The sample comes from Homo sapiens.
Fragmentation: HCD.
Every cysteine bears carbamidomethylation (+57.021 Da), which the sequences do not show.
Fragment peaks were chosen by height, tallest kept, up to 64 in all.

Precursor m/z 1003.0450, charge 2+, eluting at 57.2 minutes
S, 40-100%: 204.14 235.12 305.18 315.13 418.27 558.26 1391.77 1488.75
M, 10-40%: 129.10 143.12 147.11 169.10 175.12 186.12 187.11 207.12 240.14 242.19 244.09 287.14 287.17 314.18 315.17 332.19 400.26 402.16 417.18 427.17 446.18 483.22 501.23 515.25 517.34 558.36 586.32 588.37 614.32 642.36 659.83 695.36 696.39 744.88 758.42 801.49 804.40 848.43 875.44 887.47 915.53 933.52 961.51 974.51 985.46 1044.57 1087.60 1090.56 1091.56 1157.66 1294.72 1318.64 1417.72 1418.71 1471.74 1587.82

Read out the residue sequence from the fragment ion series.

Precursor: m/z 1003.0450; charge: 2+; neutral mass: 2004.075 Da.

y series | from C-terminus | start H2O + H+ (19.018):
y1 147.11: +128.09 = K
y2 204.14: +57.03 = G
y3 305.18: +101.04 = T
y4 418.27: +113.09 = L/I
y5 517.34: +99.07 = V
y6 588.37: +71.03 = A
y(n) 801.49: +213.12 = a gap, perhaps G + R, or N + V
y(n) 915.53: +114.04 = N
y(n) 1044.57: +129.04 = E
y(n) 1157.66: +113.09 = L/I
y(n) 1294.72: +137.06 = H
y(n) 1391.77: +97.05 = P
Spacing between the final y ion and MH+: 613.31 = an unresolved gap

b series from the N-terminal end, starting value H+ (1.007):
b2 187.11: +186.10 = a gap, perhaps S + V
b(n) 501.23: +314.12 = a gap, perhaps Q + W
b(n) 614.32: +113.09 = L/I
b(n) 848.43: +234.11 = a gap, perhaps A + Y, or F + S, or H + P
b(n) 961.51: +113.08 = L/I
b(n) 1090.56: +129.05 = E
b(n) 1318.64: +228.08 = a gap, perhaps M + P, or N + N
b(n) 1417.72: +99.08 = V
b(n) 1488.75: +71.03 = A
b(n) 1587.82: +99.07 = V

Between the cleavages of b 1318.64 and y 801.49, by the precursor mass: 114.04 = a gap consistent with N, or G + G

So far the sequence reads <gap 186.10><gap 314.12>LPHLEN<gap 114.04>VAVLTGK, with masses in place of the unread parts. Mass does not tell L from I, so L stands for either.

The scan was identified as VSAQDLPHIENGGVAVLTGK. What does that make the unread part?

186.10 = VS (calculated 186.100)
314.12 = AQD (calculated 314.123)
114.04 = GG (calculated 114.043)
Whole peptide: calculated 2004.064 Da, measured 2004.075.

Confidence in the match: near certain
Annotation: 147.11 y1, 204.14 y2, 305.18 y3, 418.27 y4, 517.34 y5, 588.37 y6, 801.49 y9, 915.53 y10, 1044.57 y11, 1157.66 y12, 1294.72 y13, 1391.77 y14, 696.39 y14²⁺, 187.11 b2, 501.23 b5, 614.32 b6, 848.43 b8, 961.51 b9, 1090.56 b10, 1318.64 b13, 659.83 b13²⁺, 1417.72 b14, 1488.75 b15, 744.88 b15²⁺, 1587.82 b16, 129.10 y1-H2O, 186.12 y2-H2O, 287.17 y3-H2O, 400.26 y4-H2O, 169.10 b2-H2O, 240.14 b3-H2O, 483.22 b5-H2O, 1471.74 b15-NH3, 586.32 a6, 933.52 a9, 207.12 internal-PH-CO, 235.12 internal-PH, 244.09 internal-QD, 287.14 internal-SAQ, 315.13 internal-AQD, 402.16 internal-SAQD, 1091.56 b10+i, 1418.71 b14+i